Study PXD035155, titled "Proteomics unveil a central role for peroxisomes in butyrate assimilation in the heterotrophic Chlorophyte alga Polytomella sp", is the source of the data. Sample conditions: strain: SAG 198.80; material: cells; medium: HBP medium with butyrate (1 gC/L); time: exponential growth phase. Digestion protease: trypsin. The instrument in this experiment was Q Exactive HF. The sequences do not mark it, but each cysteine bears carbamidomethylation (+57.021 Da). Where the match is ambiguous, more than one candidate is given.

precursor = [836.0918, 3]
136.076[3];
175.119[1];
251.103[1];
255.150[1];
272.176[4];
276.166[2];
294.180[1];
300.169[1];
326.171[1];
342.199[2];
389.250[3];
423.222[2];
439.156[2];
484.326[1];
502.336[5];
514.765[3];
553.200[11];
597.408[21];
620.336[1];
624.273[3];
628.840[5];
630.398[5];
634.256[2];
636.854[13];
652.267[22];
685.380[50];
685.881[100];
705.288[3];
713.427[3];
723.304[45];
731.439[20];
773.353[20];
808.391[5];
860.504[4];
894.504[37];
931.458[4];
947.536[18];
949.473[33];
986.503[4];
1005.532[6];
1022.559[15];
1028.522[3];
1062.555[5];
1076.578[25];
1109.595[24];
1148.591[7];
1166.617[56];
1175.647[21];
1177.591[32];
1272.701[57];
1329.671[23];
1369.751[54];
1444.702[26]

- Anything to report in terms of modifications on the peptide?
  Yes, list acetylation on the N-terminus.

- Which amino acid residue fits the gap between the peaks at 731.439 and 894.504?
  Spacing 163.065 -> tyrosine (Y), residue mass 163.063.

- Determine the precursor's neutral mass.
  Computed: 2505.254 Da. Method: (m/z − 1.00728) × 3.

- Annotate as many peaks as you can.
  175.12 -> y(1) +R | 276.17 -> y(2) +T | 389.25 -> y(3) +I | 502.34 -> y(4) +L | 630.40 -> y(5) +Q | 731.44 -> y(6) +T | 894.50 -> y(7) +Y | 1022.56 -> y(8) +Q | 1109.60 -> y(9) +S | 1166.62 -> y(10) +G | 1329.67 -> y(11) +Y | 1444.70 -> y(12) +D | 439.16 -> b(4) | 553.20 -> b(5) +N | 652.27 -> b(6) +V | 723.30 -> b(7) +A | 949.47 -> b(9) +LI | 1062.56 -> b(10) +L | 1177.59 -> b(11) +D | 484.33 -> y(4)-H2O | 713.43 -> y(6)-H2O | 1005.53 -> y(8)-NH3 | 634.26 -> b(6)-H2O | 705.29 -> b(7)-H2O | 931.46 -> b(9)-H2O | 624.27 -> a(6) | 342.20 -> internal ILD | 136.08 -> Imm-Y

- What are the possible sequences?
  {"[Acetyl]-SGDHNVALILDYGSQYTQLITR": "confident, 99%"}

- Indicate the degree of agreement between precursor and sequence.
  The theoretical value, m/z 836.0906, yields a relative error of +1.4 ppm.